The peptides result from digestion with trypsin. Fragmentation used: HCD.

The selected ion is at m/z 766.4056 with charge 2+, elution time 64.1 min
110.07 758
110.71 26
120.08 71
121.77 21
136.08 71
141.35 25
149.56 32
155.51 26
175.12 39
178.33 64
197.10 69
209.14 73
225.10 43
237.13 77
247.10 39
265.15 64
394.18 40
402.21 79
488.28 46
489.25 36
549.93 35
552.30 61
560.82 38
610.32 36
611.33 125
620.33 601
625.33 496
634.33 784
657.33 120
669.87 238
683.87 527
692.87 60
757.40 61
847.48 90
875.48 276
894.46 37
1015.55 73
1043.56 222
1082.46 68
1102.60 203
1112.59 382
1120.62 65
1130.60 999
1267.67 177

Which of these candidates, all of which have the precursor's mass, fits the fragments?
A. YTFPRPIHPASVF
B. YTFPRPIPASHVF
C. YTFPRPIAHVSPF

B = YTFPRPIPASHVF.

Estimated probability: 99%
Assigned peaks: {"110.07": "Imm-H", "120.08": "Imm-F", "136.08": "Imm-Y", "197.10": "int SH-CO", "209.14": "int HV-CO", "225.10": "int SH", "237.13": "int HV", "247.10": "b2-H2O", "265.15": "y2", "394.18": "b3-H2O", "402.21": "y3", "489.25": "y4", "552.30": "y10-NH3^2", "560.82": "y10^2", "625.33": "b11-H2O^2", "634.33": "b11^2", "657.33": "y6", "683.87": "b12^2", "757.40": "precursor-H2O^2", "847.48": "a7", "875.48": "b7", "1043.56": "b9", "1102.60": "y10-H2O", "1112.59": "b10-H2O", "1120.62": "y10", "1130.60": "b10", "1267.67": "b11"}